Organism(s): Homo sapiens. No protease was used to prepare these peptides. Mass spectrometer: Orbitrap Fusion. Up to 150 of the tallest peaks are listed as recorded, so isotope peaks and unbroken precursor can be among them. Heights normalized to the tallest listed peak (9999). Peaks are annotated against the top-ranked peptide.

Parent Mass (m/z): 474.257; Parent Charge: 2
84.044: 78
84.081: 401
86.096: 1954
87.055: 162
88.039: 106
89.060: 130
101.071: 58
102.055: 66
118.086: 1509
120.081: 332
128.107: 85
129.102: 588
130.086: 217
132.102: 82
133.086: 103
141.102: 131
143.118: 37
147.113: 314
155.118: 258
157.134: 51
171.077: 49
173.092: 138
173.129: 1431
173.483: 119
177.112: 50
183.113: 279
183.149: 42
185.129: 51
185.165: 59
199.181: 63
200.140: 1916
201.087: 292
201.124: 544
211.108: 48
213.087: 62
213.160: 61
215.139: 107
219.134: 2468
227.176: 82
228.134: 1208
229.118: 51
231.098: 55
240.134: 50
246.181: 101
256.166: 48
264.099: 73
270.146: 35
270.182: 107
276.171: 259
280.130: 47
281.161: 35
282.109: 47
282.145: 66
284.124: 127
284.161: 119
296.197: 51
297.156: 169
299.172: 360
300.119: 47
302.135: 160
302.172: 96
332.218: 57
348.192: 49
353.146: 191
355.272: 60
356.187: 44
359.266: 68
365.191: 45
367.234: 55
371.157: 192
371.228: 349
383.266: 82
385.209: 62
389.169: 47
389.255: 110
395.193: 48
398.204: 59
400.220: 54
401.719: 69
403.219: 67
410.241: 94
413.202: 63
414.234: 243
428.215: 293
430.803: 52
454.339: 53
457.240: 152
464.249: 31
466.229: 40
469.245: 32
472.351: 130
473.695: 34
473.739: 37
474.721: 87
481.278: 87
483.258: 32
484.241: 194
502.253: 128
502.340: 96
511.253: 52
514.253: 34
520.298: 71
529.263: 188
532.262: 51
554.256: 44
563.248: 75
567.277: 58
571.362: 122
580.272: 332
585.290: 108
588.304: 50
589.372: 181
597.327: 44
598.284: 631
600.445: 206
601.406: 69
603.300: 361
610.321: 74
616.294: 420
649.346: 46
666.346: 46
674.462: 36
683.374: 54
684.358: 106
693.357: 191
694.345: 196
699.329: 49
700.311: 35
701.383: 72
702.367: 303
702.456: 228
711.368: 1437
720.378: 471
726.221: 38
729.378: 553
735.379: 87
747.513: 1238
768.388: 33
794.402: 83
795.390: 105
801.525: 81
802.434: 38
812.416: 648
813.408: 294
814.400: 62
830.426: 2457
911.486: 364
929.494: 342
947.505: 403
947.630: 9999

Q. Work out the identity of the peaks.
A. y2 = 219.134; b8 = 830.426; Imm-L/I = 86.096; a2 = 200.140; y1 = 118.086; b7-H2O = 711.368; b2 = 228.134; b8-H2O = 812.416; b6-H2O = 598.284; b7 = 729.378; y2-H2O = 201.124; y7 = 720.378; b6 = 616.294; parent = 947.505; b3 = 299.172; y7-H2O = 702.367; b4 = 428.215; internal AE = 201.087; b5 = 529.263; a1 = 87.055; internal AET = 302.135; internal AE-CO = 173.092; internal AET-H2O = 284.124; internal TSL-H2O = 284.161; internal LT = 215.139; internal TSL = 302.172; Imm-E-H2O = 84.044; a7 = 701.383; y5 = 520.298; internal TSLT = 403.219; b3-NH3 = 282.145; Imm-E = 102.055; internal ET-H2O = 213.087; y3 = 332.218; internal ET = 231.098; a4 = 400.220; b5-H2O = 511.253; internal IA-CO = 157.134; internal IA = 185.129; a6 = 588.304; b2-NH3 = 211.108; internal AETS = 389.169; y6 = 649.346; a8 = 802.434; b3-H2O = 281.161

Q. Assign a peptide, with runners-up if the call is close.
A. NIAETSLTV (good); NIAETSITV (speculative)
The sequence fits with Ile and with Leu.

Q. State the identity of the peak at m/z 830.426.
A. You are looking at b8 at m/z 830.426, which corresponds to the first 8 residues (NIAETSLT), charge 1+.

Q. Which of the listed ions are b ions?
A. b2, b3, b4, b5, b6, b7 and b8.

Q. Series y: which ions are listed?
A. y1, y2, y3, y5, y6 and y7.